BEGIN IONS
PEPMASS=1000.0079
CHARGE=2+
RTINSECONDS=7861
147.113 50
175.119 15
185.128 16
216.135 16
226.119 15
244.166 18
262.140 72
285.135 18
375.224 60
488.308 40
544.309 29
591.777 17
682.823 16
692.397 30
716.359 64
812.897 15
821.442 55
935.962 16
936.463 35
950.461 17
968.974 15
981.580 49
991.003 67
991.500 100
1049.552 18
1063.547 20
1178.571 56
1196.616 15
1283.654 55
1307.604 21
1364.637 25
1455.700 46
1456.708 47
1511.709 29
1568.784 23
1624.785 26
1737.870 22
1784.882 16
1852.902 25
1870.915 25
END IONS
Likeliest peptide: KSGGTLGDSFLDEGFLLDK (almost certain, 99%)
Theoretical neutral mass: 1997.9946 Da
Precursor mass error: +3.3 ppm
Matched intensity: 86%
From protein: T-complex protein 1 subunit beta (CCT2, Q9W392)
Protein positions: 204-222
Taxon: Drosophila melanogaster
Order not fixed by the main ion series: G3-T5, G7-D8
Annotated peaks: y1 at 147.113 | y2 at 262.140 | y3 at 375.224 | y4 at 488.308 | y6 at 692.397 | y7 at 821.442 | y8 at 936.463 | y9 at 1049.552 | y10 at 1196.616 | y11 at 1283.654 | y13 at 1455.700 | y14 at 1568.784 | y18 at 1870.915 | y18++ at 935.962 | b2 at 216.135 | b6 at 544.309 | b8 at 716.359 | b10 at 950.461 | b11 at 1063.547 | b12 at 1178.571 | b13 at 1307.604 | b14 at 1364.637 | b14++ at 682.823 | b15 at 1511.709 | b16 at 1624.785 | b16++ at 812.897 | b17 at 1737.870 | b18 at 1852.902 | precursor-H2O++ at 991.003 | precursor-NH3++ at 991.500 | y13 M+1 at 1456.708

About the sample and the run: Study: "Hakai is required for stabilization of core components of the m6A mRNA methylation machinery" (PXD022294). The analysed material came from Drosophila melanogaster. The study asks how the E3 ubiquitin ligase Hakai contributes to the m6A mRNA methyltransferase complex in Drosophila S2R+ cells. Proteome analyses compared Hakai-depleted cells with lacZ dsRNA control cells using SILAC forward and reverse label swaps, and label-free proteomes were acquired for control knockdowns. Sample details: strain: S2R+; material: cells; silac mix: Hakai knockdown (heavy) vs lacZ control knockdown (light), forward. Protein cleavage by trypsin. These are HCD spectra acquired on Q Exactive Plus.